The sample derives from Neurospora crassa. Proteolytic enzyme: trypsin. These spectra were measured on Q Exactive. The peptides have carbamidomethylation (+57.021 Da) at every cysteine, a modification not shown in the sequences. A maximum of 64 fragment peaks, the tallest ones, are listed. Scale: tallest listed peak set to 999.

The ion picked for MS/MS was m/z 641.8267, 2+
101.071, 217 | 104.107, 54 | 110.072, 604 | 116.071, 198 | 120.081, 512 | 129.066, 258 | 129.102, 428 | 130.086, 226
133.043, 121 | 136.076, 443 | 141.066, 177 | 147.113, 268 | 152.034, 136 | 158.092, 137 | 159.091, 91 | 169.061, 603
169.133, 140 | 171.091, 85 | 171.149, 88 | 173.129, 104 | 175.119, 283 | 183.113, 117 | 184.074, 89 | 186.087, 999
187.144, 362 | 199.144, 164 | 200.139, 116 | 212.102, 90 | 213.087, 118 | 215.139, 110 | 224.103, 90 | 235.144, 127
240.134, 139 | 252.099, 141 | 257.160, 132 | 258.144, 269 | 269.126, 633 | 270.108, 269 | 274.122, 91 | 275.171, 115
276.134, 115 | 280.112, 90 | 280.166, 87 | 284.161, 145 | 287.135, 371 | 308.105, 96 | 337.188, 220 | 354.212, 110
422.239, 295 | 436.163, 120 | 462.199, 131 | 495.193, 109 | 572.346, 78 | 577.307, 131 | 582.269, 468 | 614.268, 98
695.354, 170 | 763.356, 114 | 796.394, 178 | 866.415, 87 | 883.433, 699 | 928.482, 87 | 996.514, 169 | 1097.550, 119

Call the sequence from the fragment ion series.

The uncharged mass of the precursor at m/z 641.8267 (2+) is 1281.639 Da.

With water plus a proton (19.018) as the starting point, the y ladder from the C-terminus reads:
y1 147.113: +128.095 = K
y2 275.171: +128.058 = Q
y3 422.239: +147.068 = F
y4 582.269: +160.030 = C(+57.02)
y5 695.354: +113.085 = L/I
y6 796.394: +101.040 = T
y7 883.433: +87.039 = S
y8 996.514: +113.081 = L/I
MH+ minus the last y ion: 286.13 = residues left unassigned

b ions in order from the N-terminus, measured from a proton (1.007):
b2 186.087: +185.080 = a mass that would fit A + N, or G + Q
b3 287.135: +101.048 = T

What the steps support is <185.080>TLSTLCFQK; they leave the rest open. Read L as L or I.

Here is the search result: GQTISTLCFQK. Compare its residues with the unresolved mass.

- GQ: calculated 185.080, observed 185.080
Total: 1281.639 Da calculated, 1281.639 Da from the precursor.

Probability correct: 0.99
Fragment annotation: y(1) (147.113) | y(2) (275.171) | y(3) (422.239) | y(4) (582.269) | y(5) (695.354) | y(6) (796.394) | y(7) (883.433) | y(8) (996.514) | b(2) (186.087) | b(3) (287.135) | y(1)-H2O (129.102) | y(1)-NH3 (130.086) | y(2)-H2O (257.160) | y(2)-NH3 (258.144) | b(2)-NH3 (169.061) | b(3)-H2O (269.126) | b(3)-NH3 (270.108) | a(2) (158.092) | internal-TI-CO (187.144) | internal-TI (215.139) | internal-LC (274.122) | internal-FQ (276.134) | internal-CF-CO (280.112) | internal-CF (308.105) | internal-CFQ (436.163) | internal-STLC (462.199) | imm(Q) (101.071) | imm(F) (120.081) | imm(C(cam)) (133.043)